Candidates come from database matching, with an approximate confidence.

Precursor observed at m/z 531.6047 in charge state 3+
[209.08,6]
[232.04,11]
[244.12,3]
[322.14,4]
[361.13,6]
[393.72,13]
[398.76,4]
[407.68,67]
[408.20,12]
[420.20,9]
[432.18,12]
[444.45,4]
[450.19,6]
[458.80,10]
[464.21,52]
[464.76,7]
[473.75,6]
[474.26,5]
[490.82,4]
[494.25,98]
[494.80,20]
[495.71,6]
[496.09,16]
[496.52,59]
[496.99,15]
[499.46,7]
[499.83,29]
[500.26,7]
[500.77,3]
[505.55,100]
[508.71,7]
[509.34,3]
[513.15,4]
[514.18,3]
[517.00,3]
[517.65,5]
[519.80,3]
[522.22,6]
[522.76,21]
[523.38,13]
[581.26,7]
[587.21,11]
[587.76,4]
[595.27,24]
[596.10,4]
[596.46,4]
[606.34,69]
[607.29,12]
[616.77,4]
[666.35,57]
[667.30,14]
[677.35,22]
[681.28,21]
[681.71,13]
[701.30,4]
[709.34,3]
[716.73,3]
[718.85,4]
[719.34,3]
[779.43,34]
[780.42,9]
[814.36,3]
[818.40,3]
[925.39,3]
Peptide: [TMTpro]-DADAHLAYAEGR
Confidence: 0.99
Monoisotopic mass: 1591.7915 Da
Explained intensity: 58%
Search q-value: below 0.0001
Species: Streptomyces formicae
Stretches of unproven order: A2-D3, G11-R12
Marked peaks:
232.04 y2
361.13 y3
407.68 b5^2+
420.20 b1
432.18 y4
458.80 y8^2+
464.21 b6^2+
494.25 y9^2+
499.83 b7^2+
581.26 b8^2+
587.21 y11^2+
595.27 y5
596.10 y5 13C
606.34 b3
607.29 b3 13C
666.35 y6
667.30 y6 13C
677.35 b4
681.28 b10^2+
779.43 y7
780.42 y7 13C
814.36 b5

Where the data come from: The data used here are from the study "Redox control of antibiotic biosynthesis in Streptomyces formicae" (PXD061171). Organism: Streptomyces formicae. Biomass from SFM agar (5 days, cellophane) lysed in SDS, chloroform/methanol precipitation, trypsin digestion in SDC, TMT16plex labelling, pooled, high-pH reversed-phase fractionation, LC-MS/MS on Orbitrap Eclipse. The sample: material: whole-cell biomass; medium: SFM agar; time: 5 days growth. Protease for the digest: trypsin. Data were collected with CID fragmentation on Orbitrap Eclipse. Low-resolution MS/MS; allow 0.5 m/z on fragment masses.